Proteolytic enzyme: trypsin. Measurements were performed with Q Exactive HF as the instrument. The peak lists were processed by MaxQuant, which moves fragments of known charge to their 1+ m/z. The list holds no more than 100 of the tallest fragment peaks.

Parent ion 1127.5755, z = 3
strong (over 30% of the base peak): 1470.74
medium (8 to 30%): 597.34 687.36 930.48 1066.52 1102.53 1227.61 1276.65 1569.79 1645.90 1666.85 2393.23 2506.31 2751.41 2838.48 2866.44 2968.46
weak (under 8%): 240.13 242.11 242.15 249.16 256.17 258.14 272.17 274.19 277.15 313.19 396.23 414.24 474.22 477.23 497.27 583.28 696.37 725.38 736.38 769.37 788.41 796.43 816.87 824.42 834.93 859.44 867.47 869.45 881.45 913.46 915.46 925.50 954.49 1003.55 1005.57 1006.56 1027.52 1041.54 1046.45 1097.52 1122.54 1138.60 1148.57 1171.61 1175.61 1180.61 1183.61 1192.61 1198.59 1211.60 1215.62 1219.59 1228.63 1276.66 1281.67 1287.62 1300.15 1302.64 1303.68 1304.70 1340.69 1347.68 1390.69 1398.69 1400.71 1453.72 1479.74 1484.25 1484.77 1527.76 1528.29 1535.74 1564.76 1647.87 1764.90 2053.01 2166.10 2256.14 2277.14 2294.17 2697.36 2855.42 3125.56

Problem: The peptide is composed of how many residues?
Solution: Number of residues: 35.

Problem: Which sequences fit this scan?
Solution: GVVGTTDGSTLVQLSTTGHVPASLGDAATPLNMGR, 0.99

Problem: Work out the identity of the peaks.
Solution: y4+ 477.23; y6+ 687.36; y7+ 788.41; y8+ 859.44; y9+ 930.48; y11+ 1102.53; y13+ 1302.64; y15+ 1470.74; y16+ 1569.79; y21+ 2053.01; y23+ 2294.17; y24+ 2393.23; y25+ 2506.31; y28+ 2751.41; y29+ 2866.44; y30++ 1484.25; y32+ 3125.56; b3+ 256.17; b4+ 313.19; b5+ 414.24; b13+ 1215.62; b23+ 2166.10; b29++ 1347.68; y9-NH3+ 913.46; y15-NH3+ 1453.72; y23-NH3+ 2277.14; b5-H2O+ 396.23; b6-H2O+ 497.27; b13-NH3+ 1198.59; int VGT-H2O 240.13; int QL 242.15; int VGT 258.14

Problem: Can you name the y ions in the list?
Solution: y4, y6, y7, y8, y9, y11, y13, y15, y16, y21, y23, y24, y25, y28, y29, y30 and y32.

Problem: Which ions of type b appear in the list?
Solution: b3, b4, b5, b13, b23 and b29.

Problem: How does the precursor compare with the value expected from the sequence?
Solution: The theoretical m/z is 1127.5753, which gives an error of +0.1 ppm.

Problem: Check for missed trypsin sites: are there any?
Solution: Zero.